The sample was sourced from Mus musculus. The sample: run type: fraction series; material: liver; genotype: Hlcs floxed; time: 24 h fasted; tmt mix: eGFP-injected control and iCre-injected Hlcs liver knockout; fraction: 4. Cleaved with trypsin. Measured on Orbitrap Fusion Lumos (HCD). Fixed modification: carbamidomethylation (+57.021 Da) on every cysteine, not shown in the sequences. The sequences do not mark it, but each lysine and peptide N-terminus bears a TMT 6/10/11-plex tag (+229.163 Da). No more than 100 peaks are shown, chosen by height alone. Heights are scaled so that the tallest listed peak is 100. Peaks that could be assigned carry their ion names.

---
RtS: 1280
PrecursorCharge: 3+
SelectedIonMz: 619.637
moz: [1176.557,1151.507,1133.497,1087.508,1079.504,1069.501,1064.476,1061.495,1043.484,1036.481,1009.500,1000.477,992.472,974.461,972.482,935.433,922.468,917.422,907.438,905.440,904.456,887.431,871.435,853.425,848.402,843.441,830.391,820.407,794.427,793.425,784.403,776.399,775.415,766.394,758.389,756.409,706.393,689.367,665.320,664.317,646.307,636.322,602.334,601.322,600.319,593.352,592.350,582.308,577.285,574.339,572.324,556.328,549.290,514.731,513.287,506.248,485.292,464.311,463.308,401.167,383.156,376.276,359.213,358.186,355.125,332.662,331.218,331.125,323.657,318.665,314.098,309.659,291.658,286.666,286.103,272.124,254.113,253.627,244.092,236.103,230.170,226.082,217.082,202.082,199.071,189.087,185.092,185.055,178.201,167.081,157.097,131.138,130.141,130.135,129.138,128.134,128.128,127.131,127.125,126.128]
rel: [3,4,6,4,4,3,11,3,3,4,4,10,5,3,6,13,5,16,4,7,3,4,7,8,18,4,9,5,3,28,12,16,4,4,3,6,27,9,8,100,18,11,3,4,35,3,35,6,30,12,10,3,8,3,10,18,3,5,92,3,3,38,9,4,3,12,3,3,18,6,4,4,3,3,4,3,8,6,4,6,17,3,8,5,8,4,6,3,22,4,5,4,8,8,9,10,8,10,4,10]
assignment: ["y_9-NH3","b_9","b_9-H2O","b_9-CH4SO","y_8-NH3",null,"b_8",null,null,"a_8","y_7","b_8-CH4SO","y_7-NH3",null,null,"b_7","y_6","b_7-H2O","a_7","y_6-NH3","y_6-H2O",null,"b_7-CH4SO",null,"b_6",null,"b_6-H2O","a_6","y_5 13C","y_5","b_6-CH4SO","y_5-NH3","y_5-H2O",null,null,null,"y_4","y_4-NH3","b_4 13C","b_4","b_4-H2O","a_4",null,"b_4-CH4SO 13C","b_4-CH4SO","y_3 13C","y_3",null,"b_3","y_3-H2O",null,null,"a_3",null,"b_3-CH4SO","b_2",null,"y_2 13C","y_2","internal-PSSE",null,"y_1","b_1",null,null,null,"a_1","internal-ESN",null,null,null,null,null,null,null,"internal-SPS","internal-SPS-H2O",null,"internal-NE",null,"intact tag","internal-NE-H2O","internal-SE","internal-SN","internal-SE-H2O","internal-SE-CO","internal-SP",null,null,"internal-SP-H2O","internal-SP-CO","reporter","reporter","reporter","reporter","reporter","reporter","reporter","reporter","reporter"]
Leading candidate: EM[+15.9949]ASPSSESNESK
Certainty: 99%
Also possible: nothing close
PTMs: oxidation on M2 | Elemental formula: C69[13C]8H127N17[15N]2O31S | Calculated monoisotopic mass: 1855.8875 Da | Bonds covered: 11 of 12 | Protein match: SEC23-interacting protein (Sec23ip, Q6NZC7) | Location: 732-744 | Observed mass: 1855.889 Da | Stretches of unproven order: P5-S6